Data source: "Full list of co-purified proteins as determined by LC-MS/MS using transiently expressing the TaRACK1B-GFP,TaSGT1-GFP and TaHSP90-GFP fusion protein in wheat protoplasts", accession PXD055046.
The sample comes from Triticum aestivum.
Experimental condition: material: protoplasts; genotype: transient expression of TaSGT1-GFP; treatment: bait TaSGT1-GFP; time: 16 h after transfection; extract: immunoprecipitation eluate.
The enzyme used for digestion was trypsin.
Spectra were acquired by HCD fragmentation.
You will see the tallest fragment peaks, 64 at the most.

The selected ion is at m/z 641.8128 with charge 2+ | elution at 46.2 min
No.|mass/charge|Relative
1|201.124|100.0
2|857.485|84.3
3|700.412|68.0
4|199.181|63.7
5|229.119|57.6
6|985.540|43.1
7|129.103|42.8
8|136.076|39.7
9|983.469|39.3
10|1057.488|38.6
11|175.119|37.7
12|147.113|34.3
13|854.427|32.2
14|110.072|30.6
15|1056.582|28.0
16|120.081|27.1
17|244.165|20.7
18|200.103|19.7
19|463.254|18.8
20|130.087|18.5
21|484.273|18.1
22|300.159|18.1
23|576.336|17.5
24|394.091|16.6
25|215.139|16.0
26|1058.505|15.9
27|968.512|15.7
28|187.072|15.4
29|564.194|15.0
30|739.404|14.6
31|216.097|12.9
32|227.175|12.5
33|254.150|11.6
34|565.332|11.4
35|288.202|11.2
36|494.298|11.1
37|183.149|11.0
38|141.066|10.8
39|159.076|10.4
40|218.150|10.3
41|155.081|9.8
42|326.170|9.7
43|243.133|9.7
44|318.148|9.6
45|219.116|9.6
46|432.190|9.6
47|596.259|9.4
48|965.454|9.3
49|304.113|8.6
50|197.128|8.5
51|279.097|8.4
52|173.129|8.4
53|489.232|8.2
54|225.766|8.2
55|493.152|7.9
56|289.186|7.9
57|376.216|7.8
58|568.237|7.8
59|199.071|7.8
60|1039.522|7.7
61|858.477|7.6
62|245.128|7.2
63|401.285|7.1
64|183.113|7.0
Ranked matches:
1. ADIEDYLSSAAK 99%
Modified residues: none
Molecular formula: C55H87N13O22
Theoretical neutral mass: 1281.6089 Da
Mass error: +1.7 ppm
Precursor neutral mass: 1281.611 Da
Residues whose order the peaks leave open: A1-D2
Explained peaks: y1-H2O = 129.10 | y1-NH3 = 130.09 | imm. Y = 136.08 | y1 = 147.11 | a2 = 159.08 | b2 = 187.07 | y2-NH3 = 201.12 | y2 = 218.15 | y3 = 289.19 | b3 = 300.16 | y4 = 376.22 | y5 = 463.25 | y6 = 576.34 | y7 = 739.40 | y8 = 854.43 | y9-H2O = 965.45 | y9 = 983.47